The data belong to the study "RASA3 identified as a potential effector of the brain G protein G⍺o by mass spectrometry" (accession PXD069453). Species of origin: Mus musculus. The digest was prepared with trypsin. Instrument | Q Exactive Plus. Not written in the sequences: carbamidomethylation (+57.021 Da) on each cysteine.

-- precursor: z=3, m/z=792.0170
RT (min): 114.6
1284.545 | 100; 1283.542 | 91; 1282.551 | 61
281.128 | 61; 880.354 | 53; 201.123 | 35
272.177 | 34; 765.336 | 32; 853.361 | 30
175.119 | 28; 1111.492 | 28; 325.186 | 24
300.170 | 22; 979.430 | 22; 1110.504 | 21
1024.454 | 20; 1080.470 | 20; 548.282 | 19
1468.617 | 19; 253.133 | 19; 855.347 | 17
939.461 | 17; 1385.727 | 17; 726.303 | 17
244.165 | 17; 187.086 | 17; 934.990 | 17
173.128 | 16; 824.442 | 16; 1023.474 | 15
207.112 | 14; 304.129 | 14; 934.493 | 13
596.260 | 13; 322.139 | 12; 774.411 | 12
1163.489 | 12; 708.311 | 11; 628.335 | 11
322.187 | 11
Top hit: EVYQYMHETITVN(+0.98)GCPEFR (prob. 90%)
PTMs: deamidation on N13
Theoretical neutral mass: 2373.0406 Da
Bond coverage: 8 of 18
Protein match: Protein lin-7 homolog A (Lin7a, Q8JZS0)
Organism: Mus musculus
Stretches of unproven order: E1-I10, P16-E17
Annotation: y1 at 175.119, y2 at 322.187, y4 at 548.282, y5 at 708.311, y6 at 765.336, y7 at 880.354, y8 at 979.430, y9 at 1080.470, b9-18 at 1163.489, a2 at 201.123